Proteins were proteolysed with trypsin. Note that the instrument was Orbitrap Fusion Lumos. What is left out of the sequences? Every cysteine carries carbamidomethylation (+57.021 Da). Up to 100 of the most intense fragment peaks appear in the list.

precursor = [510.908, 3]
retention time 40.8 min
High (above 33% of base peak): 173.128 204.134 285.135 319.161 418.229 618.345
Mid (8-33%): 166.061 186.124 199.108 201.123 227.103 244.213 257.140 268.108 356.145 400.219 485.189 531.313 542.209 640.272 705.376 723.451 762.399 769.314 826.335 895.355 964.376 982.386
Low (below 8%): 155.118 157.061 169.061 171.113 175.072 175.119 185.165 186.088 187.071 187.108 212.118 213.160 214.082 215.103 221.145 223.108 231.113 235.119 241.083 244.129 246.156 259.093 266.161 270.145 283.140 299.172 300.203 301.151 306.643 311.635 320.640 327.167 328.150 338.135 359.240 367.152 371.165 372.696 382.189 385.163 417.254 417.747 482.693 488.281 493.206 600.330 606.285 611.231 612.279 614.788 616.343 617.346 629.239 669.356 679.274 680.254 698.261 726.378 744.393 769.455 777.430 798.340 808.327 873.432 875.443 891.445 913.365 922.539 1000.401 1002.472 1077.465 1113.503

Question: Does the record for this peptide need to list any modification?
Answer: No reportable modification.

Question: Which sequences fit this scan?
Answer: FHPEEEGSSIVDGK
Chance of being right: 99%
Other candidates: nothing close

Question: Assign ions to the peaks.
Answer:
  285.135 b2
  204.134 y2
  418.229 y4
  319.161 y3
  618.345 y6
  173.128 int. SI-28
  356.145 int. PEE
  531.313 y5
  640.272 b5
  227.103 int. PE
  257.140 a2
  826.335 b7
  762.399 y8
  199.108 int. PE-28
  201.123 int. SI
  485.189 int. PEEE
  982.386 b9-18
  705.376 y7
  186.124 y2-18
  400.219 y4-18
  769.314 b6
  542.209 int. PEEEG
  895.355 b8-18
  301.151 y3-18
  241.083 int. EE-18
  187.071 int. EG
  744.393 y8-18
  913.365 b8
  185.165 int. IV-28
  235.119 int. HP
  385.163 b6^2
  600.330 y6-18
  808.327 b7-18
  1000.401 b9
  169.061 int. EG-18
  311.635 b5-18^2
  259.093 int. EE
  187.108 y2-17
  266.161 y5^2
  175.072 int. SS
  612.279 a5
  614.788 y12-18^2
  157.061 int. SS-18
  1002.472 y10-18
  338.135 int. PEE-18
  798.340 a7
  213.160 int. IV
  382.189 b3
  873.432 y9-18
  320.640 b5^2
  493.206 int. HPEE
  215.103 int. VD
  891.445 y9
  372.696 y8-18^2
  629.239 int. PEEEGS

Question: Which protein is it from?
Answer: Phosphoglycerate kinase (EHI_188180, C4M192), residues 122 to 135.

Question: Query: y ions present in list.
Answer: y2, y3, y4, y5, y6, y7, y8 and y9.

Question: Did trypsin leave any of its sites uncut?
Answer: No site was missed.

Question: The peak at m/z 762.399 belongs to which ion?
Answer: That's y8 at m/z 762.399, in other words the last 8 residues (GSSIVDGK), charge 1+.